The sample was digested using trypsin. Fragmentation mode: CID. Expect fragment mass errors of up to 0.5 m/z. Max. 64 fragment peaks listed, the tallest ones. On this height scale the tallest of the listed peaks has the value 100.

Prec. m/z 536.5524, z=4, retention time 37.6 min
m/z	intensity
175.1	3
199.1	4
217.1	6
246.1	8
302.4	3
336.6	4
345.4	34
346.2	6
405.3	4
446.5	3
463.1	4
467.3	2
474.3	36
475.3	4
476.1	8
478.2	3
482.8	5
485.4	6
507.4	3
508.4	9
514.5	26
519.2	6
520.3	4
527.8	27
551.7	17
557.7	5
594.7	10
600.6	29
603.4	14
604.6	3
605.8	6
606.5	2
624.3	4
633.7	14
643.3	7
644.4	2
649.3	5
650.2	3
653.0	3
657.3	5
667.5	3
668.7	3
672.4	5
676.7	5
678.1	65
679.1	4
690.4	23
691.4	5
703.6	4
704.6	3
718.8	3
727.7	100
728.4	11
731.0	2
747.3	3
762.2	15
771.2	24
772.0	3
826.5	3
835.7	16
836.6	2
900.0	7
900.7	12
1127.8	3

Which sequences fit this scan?
VVKPGKVLFEISGVSEEVAR (prob. 0.99)

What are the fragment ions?
727.7 is b14(2+), 678.1 is b13(2+), 474.3 is y4, 345.4 is y3, 600.6 is b17(3+) or y17-18(3+), 514.5 is b15(3+), 771.2 is b15(2+), 690.4 is y6, 835.7 is b16(2+), 762.2 is b15-18(2+), 603.4 is y5, 633.7 is b18(3+), 246.1 is y2, 672.4 is y6-18, 475.3 is y4 13C, 199.1 is b2, 175.1 is y1

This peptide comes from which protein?
Large ribosomal subunit protein uL16 (rplP, P14577), residues 96 to 115.

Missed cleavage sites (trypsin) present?
Missed after K6; count 1.